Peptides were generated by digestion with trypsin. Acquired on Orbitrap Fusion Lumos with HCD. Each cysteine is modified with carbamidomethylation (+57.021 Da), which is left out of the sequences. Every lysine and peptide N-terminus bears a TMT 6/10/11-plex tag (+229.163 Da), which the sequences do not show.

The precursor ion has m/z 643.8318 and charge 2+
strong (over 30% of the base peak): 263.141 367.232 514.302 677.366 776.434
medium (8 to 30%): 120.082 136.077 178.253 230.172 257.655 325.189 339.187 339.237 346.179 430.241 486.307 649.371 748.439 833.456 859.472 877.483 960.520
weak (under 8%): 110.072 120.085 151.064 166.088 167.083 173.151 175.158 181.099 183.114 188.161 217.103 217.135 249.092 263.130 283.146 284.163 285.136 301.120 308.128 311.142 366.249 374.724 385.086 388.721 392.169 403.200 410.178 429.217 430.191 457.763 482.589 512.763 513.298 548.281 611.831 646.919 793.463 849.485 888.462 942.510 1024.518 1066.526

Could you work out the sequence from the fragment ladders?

Neutral mass 1285.649 Da (precursor m/z 643.8318, 2+).

y ladder, read from the C-terminal end, beginning with water plus a proton (19.018):
y1 166.088: +147.070 = F
y2 263.141: +97.053 = P
y3 410.178: +147.037 = M(+15.99)
Taking the last y ion from MH+ leaves 876.48 = a gap of unknown composition

b-ion series, N-terminus onward, starting at 1.007 (a proton):
b1 367.232: +366.225 = H with the terminal +229.16
b2 514.302: +147.070 = F
b3 677.366: +163.064 = Y
b4 776.434: +99.068 = V
b5 877.483: +101.049 = T
b6 1024.518: +147.035 = M(+15.99)
From: last b ion; to: whole peptide (MH+ - H2O); difference: 244.13 = a mass that would fit F + P, or L/I + M

The matched sequence, HFYVTM(+15.99)PF, has a theoretical mass of 1285.637 Da.

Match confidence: 0.99
Fragment assignments:
- 166.088: y1 +F
- 263.141: y2 +P
- 410.178: y3 +M(+15.99)
- 367.232: b1 +H
- 514.302: b2 +F
- 677.366: b3 +Y
- 776.434: b4 +V
- 388.721: b4²⁺
- 877.483: b5 +T
- 1024.518: b6 +M(+15.99)
- 512.763: b6²⁺
- 346.179: y3-CH4SO
- 392.169: y3-H2O
- 859.472: b5-H2O
- 430.241: b5-H2O²⁺
- 960.520: b6-CH4SO
- 339.237: a1
- 486.307: a2
- 649.371: a3
- 748.439: a4
- 849.485: a5
- 611.831: parent-CH4SO²⁺
- 249.092: internal TM(+15.99)
- 283.146: internal FY-CO
- 311.142: internal FY
- 110.072: Imm-H
- 120.082: Imm-F
- 136.077: Imm-Y
- 230.172: intact tag